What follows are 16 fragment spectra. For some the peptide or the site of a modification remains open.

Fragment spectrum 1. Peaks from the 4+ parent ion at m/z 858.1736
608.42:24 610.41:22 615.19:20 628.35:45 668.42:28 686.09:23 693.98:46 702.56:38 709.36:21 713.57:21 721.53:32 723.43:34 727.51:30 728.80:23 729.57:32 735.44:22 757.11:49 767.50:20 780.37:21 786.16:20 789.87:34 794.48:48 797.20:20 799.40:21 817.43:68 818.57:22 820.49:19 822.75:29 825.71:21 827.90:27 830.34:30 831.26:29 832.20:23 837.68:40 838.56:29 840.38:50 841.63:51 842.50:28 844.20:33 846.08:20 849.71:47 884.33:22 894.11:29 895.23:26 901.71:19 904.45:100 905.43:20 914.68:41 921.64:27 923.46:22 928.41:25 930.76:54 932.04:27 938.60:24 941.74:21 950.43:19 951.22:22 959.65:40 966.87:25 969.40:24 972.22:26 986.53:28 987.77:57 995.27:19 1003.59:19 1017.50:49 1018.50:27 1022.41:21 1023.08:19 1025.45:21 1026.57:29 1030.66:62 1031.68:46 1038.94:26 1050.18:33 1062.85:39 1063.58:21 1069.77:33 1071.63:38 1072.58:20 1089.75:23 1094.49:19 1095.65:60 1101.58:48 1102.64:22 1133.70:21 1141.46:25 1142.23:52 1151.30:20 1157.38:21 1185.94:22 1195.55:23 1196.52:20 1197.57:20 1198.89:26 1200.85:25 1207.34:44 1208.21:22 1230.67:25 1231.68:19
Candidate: DLAGN(+0.98)GVVESSNNQAIDTMAPTLIISDDNVGAVK
Probability correct: 80%
Not ruled out: anything else (20%)
Peak identities:
628.35: b7
709.36: b8-18
799.40: y8-18
817.43: y8
818.57: y8 M+1
894.11: b18(2+)
904.45: y9
905.43: y9 M+1
930.76: y18(2+)
959.65: b19(2+)
1017.50: y10
1018.50: y10 M+1
1200.85: y23(2+)
1207.34: b24(2+)

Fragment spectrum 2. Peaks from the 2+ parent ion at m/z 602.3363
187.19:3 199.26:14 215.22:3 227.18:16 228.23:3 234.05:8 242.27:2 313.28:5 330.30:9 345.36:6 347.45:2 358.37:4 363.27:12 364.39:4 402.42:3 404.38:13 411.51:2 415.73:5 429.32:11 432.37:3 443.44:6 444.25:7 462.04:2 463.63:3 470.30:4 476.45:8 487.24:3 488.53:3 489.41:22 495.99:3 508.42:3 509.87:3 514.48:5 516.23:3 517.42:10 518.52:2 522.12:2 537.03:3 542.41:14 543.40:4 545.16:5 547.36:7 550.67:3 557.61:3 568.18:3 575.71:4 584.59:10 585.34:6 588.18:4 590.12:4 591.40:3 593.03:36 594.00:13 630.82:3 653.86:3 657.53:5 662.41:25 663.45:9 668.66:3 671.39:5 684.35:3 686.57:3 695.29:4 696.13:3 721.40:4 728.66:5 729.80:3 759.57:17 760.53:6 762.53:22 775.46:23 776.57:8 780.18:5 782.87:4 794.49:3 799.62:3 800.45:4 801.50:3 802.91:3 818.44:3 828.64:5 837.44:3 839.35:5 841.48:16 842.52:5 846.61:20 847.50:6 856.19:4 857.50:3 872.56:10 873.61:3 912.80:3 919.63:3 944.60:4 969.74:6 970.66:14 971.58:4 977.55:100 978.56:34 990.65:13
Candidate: LIMALN(+0.98)ALESK
Probability correct: 99%
Backbone bonds with an ion: 7 of 10
Peak identities:
199.26: a2
227.18: b2
330.30: a3
358.37: b3
363.27: y3
364.39: y3 M+1
429.32: b4
489.41: y9(2+)
542.41: b5
543.40: b5 M+1
547.36: y5
593.03: p-18(2+)
662.41: y6
663.45: y6 M+1
775.46: y7
776.57: y7 M+1
841.48: b8
842.52: b8 M+1
846.61: y8
847.50: y8 M+1
970.66: b9
971.58: b9 M+1
977.55: y9
978.56: y9 M+1

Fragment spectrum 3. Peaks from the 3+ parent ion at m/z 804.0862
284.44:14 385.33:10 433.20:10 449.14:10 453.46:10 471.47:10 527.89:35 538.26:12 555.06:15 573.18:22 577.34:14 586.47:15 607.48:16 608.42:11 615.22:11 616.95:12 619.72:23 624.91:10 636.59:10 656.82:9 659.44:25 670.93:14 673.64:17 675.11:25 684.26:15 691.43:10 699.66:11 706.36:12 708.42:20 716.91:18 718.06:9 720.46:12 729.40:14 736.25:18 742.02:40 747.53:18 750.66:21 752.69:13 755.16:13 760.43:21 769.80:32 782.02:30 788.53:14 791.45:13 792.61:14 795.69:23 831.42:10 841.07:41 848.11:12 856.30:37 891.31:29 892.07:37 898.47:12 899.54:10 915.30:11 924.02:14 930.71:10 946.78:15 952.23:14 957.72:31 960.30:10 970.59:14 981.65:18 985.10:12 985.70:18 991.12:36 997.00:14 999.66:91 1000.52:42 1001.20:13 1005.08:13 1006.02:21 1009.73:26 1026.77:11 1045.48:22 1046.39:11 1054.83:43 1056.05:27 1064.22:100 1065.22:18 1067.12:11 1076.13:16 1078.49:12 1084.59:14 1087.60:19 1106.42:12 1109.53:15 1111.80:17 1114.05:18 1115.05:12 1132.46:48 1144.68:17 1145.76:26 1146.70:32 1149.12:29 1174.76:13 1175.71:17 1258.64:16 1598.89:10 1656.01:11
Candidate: LGIESETGEHVLTN(+0.98)DDILNVIK
Probability correct: 45%
Not ruled out: anything else (55%)
Peak identities:
586.47: y5
699.66: y6
841.07: y15(2+)
856.30: b16(2+)
898.47: b9-18
999.66: y18(2+)
1026.77: b19(2+)
1064.22: y19(2+)
1076.13: b20(2+)
1132.46: b21(2+)
1145.76: y10
1149.12: y21(2+)
1258.64: y11

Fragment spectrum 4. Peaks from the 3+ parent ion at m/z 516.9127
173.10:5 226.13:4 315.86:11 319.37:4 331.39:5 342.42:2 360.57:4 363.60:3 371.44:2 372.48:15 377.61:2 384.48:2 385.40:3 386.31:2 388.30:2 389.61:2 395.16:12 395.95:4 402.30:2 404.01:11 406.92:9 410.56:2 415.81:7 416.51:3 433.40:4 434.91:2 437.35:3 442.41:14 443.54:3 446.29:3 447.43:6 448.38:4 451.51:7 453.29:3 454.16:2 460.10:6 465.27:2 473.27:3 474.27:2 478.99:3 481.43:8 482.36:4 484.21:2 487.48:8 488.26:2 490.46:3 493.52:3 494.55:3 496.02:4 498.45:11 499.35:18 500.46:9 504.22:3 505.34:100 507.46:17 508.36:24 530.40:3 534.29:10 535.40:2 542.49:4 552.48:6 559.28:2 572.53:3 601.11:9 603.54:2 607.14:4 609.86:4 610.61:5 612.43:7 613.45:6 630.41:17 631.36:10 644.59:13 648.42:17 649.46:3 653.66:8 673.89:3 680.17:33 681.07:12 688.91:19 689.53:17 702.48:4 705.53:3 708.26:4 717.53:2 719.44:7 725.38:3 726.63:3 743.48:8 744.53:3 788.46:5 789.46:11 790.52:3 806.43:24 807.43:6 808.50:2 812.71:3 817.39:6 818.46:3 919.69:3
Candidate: ATASGGNALSANSQN(+0.98)GK
Probability correct: 95%
Backbone bonds with an ion: 10 of 16
Peak identities:
173.10: b2
315.86: b8(2+)
319.37: y3
372.48: b9(2+)
388.30: b5
404.01: y8(2+)
406.92: b10-18(2+)
442.41: b11-18(2+)
447.43: y4
499.35: b12-18(2+)
508.36: b12(2+)
534.29: y5
535.40: y5 M+1
559.28: b7
630.41: b8
644.59: y14-18(2+)
648.42: y6
649.46: y6 M+1
680.17: y15-18(2+)
688.91: y15(2+)
719.44: y7
743.48: b9
744.53: b9 M+1
806.43: y8
807.43: y8 M+1

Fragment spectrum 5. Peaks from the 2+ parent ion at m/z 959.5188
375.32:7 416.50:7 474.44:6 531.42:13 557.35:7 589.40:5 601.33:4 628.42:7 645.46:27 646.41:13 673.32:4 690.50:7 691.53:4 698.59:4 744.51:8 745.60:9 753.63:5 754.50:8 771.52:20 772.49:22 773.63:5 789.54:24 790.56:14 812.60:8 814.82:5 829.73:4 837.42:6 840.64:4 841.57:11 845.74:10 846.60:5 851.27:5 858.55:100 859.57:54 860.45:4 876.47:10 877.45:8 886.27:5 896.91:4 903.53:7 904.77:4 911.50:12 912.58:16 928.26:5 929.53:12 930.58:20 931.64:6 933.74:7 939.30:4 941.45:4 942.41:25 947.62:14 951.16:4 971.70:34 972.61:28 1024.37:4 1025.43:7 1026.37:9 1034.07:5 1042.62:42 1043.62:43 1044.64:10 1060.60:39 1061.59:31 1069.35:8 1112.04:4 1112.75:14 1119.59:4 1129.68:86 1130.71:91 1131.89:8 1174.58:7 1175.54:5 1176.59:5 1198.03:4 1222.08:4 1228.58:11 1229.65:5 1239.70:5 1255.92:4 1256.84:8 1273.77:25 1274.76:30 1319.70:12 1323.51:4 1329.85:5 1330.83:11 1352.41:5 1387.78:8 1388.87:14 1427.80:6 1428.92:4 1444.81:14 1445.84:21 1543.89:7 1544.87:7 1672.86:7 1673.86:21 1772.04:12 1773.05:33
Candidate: NIFVDTVSAINVNN(+0.98)GIVK
Probability correct: 95%
Backbone bonds with an ion: 14 of 17
Peak identities:
375.32: b3
416.50: y4
474.44: b4
531.42: y5
589.40: b5
628.42: y6-17
645.46: y6
646.41: y6 M+1
673.32: b6-17
690.50: b6
691.53: b6 M+1
744.51: y7
771.52: b7-18
772.49: b7-17
773.63: b7-17 M+1
789.54: b7
790.56: b7 M+1
840.64: y8-18
841.57: y8-17
858.55: y8
859.57: y8 M+1
876.47: b8
929.53: b9-18
930.58: b9-17
931.64: b9-17 M+1
947.62: b9
971.70: y9
1042.62: y10
1043.62: b10-17
1044.64: b10-17 M+1
1060.60: b10
1061.59: b10 M+1
1112.75: y11-17
1129.68: y11
1174.58: b11
1175.54: b11 M+1
1273.77: b12
1329.85: y13
1387.78: b13
1427.80: y14-17
1428.92: y14-17 M+1
1444.81: y14
1543.89: y15
1544.87: y15 M+1
1672.86: b16
1673.86: y16-17
1772.04: b17

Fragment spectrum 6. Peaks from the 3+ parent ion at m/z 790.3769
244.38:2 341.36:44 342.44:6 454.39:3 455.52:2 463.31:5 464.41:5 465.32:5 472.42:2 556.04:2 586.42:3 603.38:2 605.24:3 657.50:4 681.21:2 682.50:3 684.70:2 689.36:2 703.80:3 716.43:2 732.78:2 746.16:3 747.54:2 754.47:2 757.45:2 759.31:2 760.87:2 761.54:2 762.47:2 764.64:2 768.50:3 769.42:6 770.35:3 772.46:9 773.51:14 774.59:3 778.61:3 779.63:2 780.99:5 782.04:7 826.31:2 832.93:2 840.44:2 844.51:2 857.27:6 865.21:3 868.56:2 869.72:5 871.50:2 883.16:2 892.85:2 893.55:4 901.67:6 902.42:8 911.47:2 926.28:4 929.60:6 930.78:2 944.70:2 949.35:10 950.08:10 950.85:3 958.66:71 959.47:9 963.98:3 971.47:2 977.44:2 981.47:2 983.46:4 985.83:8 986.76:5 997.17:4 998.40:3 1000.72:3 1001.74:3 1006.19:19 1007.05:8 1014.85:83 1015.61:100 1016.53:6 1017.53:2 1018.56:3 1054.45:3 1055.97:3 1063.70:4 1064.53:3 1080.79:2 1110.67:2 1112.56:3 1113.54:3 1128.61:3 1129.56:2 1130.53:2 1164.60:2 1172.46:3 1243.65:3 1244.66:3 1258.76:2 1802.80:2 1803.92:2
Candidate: unknown

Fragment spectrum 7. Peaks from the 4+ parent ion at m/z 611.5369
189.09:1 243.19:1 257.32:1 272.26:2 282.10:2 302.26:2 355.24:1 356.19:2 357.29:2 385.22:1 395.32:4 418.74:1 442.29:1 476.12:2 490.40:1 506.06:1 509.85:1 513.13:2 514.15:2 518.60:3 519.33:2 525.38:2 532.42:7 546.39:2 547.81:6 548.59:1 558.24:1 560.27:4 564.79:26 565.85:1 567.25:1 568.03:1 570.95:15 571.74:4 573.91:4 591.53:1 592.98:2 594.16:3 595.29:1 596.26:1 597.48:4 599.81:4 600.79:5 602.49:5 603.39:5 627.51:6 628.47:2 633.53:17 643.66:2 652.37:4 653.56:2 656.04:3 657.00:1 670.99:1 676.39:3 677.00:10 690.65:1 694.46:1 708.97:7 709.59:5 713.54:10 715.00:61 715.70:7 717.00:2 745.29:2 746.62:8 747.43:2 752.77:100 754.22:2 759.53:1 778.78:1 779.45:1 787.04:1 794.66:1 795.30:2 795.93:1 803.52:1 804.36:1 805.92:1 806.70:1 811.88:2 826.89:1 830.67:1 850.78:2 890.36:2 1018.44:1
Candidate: GMLDEGEASKN(+0.98)GIDGNNIHPAFR
Probability correct: 95%
Backbone bonds with an ion: 7 of 22
Peak identities:
546.39: b5
570.95: y10(2+)
633.53: y18(3+)
656.04: y12(2+)
713.54: y13(2+)
715.00: y20(3+)
752.77: y21(3+)
890.36: b9

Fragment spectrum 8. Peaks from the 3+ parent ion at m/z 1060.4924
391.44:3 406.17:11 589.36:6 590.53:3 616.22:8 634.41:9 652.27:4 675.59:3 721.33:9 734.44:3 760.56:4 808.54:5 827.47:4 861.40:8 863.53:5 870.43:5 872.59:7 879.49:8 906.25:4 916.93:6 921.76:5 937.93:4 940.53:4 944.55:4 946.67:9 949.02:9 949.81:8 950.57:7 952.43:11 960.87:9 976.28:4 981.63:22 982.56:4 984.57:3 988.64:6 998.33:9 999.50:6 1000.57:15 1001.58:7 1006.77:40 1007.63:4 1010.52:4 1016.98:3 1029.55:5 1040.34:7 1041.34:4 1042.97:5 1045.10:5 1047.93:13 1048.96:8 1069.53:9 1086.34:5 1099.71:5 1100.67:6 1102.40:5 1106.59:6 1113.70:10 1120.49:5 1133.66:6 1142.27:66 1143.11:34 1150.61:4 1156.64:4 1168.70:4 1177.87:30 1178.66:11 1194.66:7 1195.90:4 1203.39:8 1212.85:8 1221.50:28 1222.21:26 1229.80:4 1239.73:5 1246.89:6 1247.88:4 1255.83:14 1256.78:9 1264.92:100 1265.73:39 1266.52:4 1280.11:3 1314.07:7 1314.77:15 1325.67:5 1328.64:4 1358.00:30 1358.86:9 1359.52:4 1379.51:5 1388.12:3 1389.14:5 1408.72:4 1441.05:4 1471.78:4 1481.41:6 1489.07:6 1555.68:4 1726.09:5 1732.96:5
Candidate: GYSGTSVSSAGDVNGDGLDDLLVGAHITDSN(+0.98)GK
Probability correct: 70%
Not ruled out: anything else (30%)
Peak identities:
406.17: y4
634.41: b7-18
652.27: b7
721.33: b8-18 or y14(2+)
861.40: b19-18(2+)
863.53: y17(2+)
872.59: y8
984.57: b21(2+)
1000.57: y10
1001.58: y10 M+1
1006.77: y20(2+)
1069.53: b12
1099.71: y11
1113.70: y22(2+)
1142.27: y23(2+)
1177.87: y24(2+)
1194.66: y12-18
1221.50: y25(2+)
1255.83: y26-18(2+)
1264.92: y26(2+)
1325.67: y13
1358.00: y28(2+)
1555.68: y15

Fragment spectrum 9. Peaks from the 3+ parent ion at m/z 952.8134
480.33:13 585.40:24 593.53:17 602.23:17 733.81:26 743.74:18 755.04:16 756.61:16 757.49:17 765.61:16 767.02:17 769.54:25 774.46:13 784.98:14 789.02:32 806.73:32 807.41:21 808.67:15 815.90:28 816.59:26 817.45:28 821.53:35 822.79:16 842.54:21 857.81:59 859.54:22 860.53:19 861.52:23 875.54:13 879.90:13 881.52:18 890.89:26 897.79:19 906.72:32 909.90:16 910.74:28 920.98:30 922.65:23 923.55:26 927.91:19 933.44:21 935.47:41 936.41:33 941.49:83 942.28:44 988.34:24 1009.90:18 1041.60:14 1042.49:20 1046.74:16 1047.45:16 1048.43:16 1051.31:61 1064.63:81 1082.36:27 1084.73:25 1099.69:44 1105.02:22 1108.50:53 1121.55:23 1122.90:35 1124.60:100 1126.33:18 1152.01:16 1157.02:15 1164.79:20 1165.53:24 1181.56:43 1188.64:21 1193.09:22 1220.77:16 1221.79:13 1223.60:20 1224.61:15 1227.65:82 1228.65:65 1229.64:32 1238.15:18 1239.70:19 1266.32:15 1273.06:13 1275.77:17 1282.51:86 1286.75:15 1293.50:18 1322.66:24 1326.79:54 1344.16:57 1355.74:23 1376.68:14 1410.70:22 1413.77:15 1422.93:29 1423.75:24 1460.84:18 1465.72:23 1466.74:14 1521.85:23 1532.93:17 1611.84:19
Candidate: AVTGSILIKDN(+0.98)DTNSVYNEGDELIFK
Probability correct: 80%
Not ruled out: AVTGSILIKDNDTN(+0.98)SVYNEGDELIFK (10%)
The fragments leave the site open.
Peak identities for the leading candidate:
821.53: y7
1051.31: y18(2+)
1064.63: y9
1108.50: y19(2+)
1164.79: y20(2+)
1227.65: y10
1282.51: b24(2+)
1293.50: y23(2+)
1326.79: y11
1355.74: b25(2+)
1413.77: y12

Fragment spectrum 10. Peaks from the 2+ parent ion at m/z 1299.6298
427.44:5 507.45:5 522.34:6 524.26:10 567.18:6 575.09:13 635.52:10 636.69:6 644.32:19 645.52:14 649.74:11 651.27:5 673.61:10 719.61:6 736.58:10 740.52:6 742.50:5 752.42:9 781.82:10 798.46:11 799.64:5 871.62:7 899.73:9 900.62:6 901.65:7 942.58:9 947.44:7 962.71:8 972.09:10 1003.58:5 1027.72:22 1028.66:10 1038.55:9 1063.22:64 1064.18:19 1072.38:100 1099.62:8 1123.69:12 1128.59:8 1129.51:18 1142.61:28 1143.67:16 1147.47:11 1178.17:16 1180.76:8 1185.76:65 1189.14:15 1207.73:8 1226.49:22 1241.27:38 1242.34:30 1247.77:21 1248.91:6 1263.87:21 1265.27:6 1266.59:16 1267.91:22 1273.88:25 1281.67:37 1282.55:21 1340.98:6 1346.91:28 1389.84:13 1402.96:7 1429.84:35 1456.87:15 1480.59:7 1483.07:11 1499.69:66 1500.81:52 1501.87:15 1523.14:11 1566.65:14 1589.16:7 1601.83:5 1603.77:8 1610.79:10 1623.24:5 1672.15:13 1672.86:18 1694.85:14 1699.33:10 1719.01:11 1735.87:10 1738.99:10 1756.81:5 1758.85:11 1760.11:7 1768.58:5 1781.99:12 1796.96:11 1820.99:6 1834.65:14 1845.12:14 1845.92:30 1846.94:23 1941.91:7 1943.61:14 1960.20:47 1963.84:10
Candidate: NINLPSLSSGDNQDDKTYIFEAR with an M+1 precursor
Probability correct: 90%
Backbone bonds with an ion: 12 of 22
Peak identities:
427.44: a4
522.34: y4
524.26: a5
635.52: y5
752.42: b7
798.46: y6
799.64: y6 M+1
899.73: y7
900.62: y7 M+1
1027.72: y8
1028.66: y8 M+1
1063.22: y19-18(2+)
1072.38: y19(2+)
1128.59: y20(2+)
1142.61: y9
1143.67: y9 M+1
1185.76: y21(2+)
1499.69: y12
1500.81: y12 M+1
1758.85: y15
1781.99: b17-18
1845.92: y16
1846.94: y16 M+1
1941.91: y17-17

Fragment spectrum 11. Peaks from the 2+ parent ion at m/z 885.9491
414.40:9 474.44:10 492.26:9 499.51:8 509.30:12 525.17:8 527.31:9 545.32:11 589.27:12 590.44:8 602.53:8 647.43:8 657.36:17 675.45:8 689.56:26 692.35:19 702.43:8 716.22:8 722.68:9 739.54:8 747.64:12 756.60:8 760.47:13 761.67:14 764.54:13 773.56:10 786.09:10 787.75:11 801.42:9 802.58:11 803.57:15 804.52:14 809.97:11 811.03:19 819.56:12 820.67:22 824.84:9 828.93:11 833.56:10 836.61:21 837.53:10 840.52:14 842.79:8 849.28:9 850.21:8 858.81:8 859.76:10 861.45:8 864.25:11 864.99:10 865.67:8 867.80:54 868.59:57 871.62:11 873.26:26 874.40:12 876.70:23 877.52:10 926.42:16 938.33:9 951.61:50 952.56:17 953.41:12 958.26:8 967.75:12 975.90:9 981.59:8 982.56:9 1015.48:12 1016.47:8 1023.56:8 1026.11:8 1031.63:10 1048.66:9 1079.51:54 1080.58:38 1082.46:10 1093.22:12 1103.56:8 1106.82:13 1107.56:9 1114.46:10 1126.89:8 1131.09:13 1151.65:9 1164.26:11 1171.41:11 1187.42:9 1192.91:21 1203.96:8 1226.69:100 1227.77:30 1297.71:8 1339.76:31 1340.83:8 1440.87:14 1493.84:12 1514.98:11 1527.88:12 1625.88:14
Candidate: N(+0.98)QSTLFQDFSQTILK
Probability correct: 55%
Not ruled out: NQ(+0.98)STLFQDFSQTILK (45%)
The fragments leave the site open.
Peak identities for the leading candidate:
474.44: y4
527.31: b5-18
545.32: b5
602.53: y5
675.45: b6-17
689.56: y6
692.35: b6
764.54: y13(2+)
836.61: y7
837.53: y7 M+1
951.61: y8
952.56: y8 M+1
1079.51: y9
1080.58: y9 M+1
1082.46: b9
1151.65: b10-18
1226.69: y10
1227.77: y10 M+1
1297.71: b11
1339.76: y11
1340.83: y11 M+1
1440.87: y12
1493.84: b13-18
1527.88: y13

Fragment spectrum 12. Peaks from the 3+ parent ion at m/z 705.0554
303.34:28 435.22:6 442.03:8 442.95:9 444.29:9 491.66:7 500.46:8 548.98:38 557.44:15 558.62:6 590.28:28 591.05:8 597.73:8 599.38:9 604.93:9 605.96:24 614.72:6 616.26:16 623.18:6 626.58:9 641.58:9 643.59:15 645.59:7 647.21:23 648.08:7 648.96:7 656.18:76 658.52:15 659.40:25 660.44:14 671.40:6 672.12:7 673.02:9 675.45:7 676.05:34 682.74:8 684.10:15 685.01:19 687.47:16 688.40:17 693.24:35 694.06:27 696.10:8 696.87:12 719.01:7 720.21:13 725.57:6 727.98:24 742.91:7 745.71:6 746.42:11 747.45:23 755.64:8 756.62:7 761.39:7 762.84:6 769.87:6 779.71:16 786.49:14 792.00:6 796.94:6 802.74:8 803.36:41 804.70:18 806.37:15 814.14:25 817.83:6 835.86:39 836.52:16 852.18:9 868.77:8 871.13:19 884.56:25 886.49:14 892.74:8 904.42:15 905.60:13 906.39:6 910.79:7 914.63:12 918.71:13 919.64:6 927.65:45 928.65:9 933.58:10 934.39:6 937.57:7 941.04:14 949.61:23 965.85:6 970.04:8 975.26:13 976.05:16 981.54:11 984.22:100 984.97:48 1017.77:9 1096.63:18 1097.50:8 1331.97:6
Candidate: RIQDIEIIDLTGSGN(+0.98)NILK
Probability correct: 70%
Not ruled out: RIQDIEIIDLTGSGNN(+0.98)ILK (30%)
The fragments leave the site open.
Peak identities for the leading candidate:
548.98: b9(2+)
656.18: b11(2+)
659.40: y6
660.44: y6 M+1
675.45: b12-18(2+)
719.01: b13-18(2+)
727.98: b13(2+)
746.42: y7
792.00: y15-18(2+)
803.36: y8
814.14: b15(2+)
871.13: b16(2+)
904.42: y9
918.71: b17-18(2+)
927.65: b17(2+)
970.04: y18-18(2+)
975.26: b18-18(2+)
981.54: b8
984.22: b18(2+)
1017.77: y10
1096.63: b9
1097.50: b9 M+1

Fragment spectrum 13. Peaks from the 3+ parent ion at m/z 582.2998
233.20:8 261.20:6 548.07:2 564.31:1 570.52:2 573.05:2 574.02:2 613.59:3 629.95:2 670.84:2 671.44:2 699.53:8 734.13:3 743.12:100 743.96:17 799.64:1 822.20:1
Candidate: FISGN(+0.98)GGTQHIVSDALK
Probability correct: 65%
Not ruled out: FISGNGGTQ(+0.98)HIVSDALK (5%); anything else (30%)
The fragments leave the site open.
Peak identities for the leading candidate:
233.20: a2
261.20: b2
613.59: y12(2+)
699.53: y14(2+)
743.12: y15(2+)

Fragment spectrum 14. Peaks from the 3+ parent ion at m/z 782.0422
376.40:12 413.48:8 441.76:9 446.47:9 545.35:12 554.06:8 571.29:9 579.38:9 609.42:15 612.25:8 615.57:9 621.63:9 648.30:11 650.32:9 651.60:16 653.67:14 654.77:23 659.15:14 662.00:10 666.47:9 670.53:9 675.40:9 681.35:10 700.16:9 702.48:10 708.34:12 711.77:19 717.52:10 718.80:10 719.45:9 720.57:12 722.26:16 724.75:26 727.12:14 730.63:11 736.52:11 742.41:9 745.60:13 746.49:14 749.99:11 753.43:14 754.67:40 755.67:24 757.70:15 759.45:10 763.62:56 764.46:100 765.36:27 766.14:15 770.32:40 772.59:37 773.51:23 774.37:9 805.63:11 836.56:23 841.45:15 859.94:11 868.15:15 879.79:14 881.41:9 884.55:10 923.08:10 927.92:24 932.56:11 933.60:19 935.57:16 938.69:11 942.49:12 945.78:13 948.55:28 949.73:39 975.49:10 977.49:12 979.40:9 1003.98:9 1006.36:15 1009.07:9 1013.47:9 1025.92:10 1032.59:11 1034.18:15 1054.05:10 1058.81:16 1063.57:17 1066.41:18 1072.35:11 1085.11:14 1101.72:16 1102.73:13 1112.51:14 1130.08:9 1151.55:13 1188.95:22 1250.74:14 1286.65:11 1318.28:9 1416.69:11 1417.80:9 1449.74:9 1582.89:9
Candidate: YINATVDDSDEANVNLYIASR with an M+1 precursor
Probability correct: 85%
Not ruled out: anything else (15%)
Backbone bonds with an ion: 10 of 20
Peak identities:
446.47: y4
545.35: b5-18
609.42: y5
612.25: b11(2+)
722.26: y6
754.67: b14(2+)
836.56: y7
841.45: y15(2+)
868.15: b16(2+)
935.57: y8
949.73: b17(2+)
979.40: b9
1032.59: y9-17 or b19-18(2+)
1034.18: y19(2+)
1085.11: b20(2+)

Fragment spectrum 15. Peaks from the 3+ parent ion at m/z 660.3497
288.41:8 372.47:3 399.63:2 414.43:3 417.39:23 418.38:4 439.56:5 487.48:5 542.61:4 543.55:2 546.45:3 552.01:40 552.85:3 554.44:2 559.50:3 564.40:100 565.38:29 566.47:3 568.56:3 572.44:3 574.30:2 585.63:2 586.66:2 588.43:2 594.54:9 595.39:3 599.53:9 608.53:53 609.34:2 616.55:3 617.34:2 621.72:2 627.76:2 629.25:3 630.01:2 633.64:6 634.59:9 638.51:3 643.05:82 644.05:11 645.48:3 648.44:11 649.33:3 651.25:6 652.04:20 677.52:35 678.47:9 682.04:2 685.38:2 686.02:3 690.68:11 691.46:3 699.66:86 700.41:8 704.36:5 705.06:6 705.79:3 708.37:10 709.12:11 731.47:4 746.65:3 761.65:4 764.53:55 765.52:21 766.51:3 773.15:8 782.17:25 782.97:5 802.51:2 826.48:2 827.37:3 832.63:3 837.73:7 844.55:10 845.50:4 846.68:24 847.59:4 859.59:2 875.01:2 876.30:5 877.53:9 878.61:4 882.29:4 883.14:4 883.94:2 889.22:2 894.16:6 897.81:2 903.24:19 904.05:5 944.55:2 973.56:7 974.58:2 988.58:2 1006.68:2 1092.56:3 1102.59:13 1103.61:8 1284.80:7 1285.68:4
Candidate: N(+0.98)GLKTESIEELSIFELR
Probability correct: 95%
Backbone bonds with an ion: 10 of 16
Peak identities:
288.41: y2
417.39: y3
418.38: y3 M+1
552.01: b10(2+)
564.40: y4
565.38: y4 M+1
568.56: y9(2+)
599.53: b11-18(2+)
608.53: b11(2+)
643.05: b12-18(2+)
652.04: b12(2+)
677.52: y5
678.47: y5 M+1
699.66: b13-18(2+)
708.37: b13(2+)
731.47: b7
764.53: y6
765.52: y6 M+1
782.17: b14(2+)
826.48: b8-18
844.55: b8
845.50: b8 M+1
846.68: b15(2+)
859.59: y7-18
877.53: y7
878.61: y7 M+1
903.24: b16(2+)
973.56: b9
974.58: b9 M+1
1006.68: y8
1102.59: b10
1103.61: b10 M+1

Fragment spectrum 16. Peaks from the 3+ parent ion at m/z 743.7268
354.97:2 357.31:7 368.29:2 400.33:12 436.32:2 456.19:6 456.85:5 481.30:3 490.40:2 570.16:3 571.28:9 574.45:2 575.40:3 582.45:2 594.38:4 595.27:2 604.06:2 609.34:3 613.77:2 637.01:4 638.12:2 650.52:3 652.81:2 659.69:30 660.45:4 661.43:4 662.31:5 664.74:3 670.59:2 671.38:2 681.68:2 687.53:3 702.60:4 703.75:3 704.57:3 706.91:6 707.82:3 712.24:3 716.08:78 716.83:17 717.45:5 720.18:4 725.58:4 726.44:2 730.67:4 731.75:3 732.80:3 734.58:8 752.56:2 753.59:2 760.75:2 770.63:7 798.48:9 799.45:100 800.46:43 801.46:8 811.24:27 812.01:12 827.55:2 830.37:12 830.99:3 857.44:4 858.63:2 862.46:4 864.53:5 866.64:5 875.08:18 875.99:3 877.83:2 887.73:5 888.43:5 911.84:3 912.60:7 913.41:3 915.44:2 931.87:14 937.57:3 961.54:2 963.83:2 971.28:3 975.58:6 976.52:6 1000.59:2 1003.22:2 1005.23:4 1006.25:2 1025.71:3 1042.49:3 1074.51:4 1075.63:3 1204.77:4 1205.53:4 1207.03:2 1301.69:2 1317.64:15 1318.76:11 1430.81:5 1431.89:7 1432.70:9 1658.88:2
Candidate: NEIVGGTVSPSYILPMPGLQ(+0.98)R
Probability correct: 90%
Backbone bonds with an ion: 8 of 20
Peak identities:
357.31: b3
400.33: y7(2+) or y3-17
571.28: y5
659.69: b13(2+)
671.38: b7
716.08: b14(2+)
799.45: y7
800.46: y7 M+1
830.37: y15(2+) or b16(2+)
857.44: b9
858.63: b9 M+1
887.73: y17(2+)
912.60: y8
913.41: y8 M+1
1025.71: y9
1204.77: b12
1317.64: b13
1318.76: b13 M+1
1430.81: b14
1658.88: b16

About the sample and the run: The study's record names Bathymodiolus thermophilus and Bathymodiolus azoricus. Protease: trypsin. Low-resolution MS/MS; allow 0.5 m/z on fragment masses.